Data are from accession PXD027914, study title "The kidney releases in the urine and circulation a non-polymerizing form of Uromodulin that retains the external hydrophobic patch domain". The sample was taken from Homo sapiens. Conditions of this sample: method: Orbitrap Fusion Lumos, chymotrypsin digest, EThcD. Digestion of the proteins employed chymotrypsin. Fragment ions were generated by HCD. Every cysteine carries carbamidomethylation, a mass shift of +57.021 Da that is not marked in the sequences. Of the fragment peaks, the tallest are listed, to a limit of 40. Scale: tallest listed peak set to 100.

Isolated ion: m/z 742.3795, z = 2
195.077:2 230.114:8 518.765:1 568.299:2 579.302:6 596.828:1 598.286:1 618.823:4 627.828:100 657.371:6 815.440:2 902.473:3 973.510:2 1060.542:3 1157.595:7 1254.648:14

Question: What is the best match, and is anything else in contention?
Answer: TQPPSASGTPGQRVT
P(correct): 0.99

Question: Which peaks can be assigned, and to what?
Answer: b2 (230.114); y12²⁺ (579.302); y13-H2O²⁺ (618.823); y13²⁺ (627.828); y6 (657.371); y8 (815.440); y9 (902.473); y10 (973.510); y11 (1060.542); y12 (1157.595); y13 (1254.648)

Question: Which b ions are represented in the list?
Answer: b2.

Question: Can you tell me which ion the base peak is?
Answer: m/z 627.828 represents y13²⁺, namely the last 13 residues (PPSASGTPGQRVT), charge 2+.

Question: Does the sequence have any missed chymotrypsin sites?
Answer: No.